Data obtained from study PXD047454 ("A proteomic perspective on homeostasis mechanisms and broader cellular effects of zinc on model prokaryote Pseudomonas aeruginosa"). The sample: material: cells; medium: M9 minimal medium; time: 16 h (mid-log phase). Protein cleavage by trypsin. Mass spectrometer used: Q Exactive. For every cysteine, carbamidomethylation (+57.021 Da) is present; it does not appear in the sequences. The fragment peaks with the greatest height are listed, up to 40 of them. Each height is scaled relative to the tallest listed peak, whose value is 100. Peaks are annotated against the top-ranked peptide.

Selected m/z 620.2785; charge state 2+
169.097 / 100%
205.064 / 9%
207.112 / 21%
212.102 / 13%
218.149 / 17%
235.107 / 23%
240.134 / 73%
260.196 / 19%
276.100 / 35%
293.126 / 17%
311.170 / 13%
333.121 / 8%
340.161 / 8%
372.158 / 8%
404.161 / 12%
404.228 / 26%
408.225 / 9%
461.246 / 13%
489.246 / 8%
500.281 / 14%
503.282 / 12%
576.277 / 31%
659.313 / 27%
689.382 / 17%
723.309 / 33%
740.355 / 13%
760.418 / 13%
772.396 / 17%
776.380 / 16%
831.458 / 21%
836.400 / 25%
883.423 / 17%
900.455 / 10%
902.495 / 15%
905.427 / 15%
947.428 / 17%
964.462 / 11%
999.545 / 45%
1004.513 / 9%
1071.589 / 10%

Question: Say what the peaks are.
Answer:
218.149 → y2
404.228 → y3
576.277 → y5
723.309 → y6
836.400 → y7
964.462 → y8
276.100 → b3
404.161 → b4
659.313 → y6-CH4SO
772.396 → y7-CH4SO
900.455 → y8-CH4SO
947.428 → y8-NH3
212.102 → b3-CH4SO
340.161 → b4-CH4SO
333.121 → int. GM[Oxidation]Q

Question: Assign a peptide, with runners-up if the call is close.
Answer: AGM[Oxidation]QIM[Oxidation]GDWAK (confident, 99%)

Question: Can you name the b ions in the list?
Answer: b3 and b4.

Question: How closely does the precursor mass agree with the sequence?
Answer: Theory gives m/z 620.2785; the error is then +0.1 ppm.

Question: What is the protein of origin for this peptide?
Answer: Probable sugar-binding periplasmic protein (PA3190, Q9HZ48), residues 260 to 270.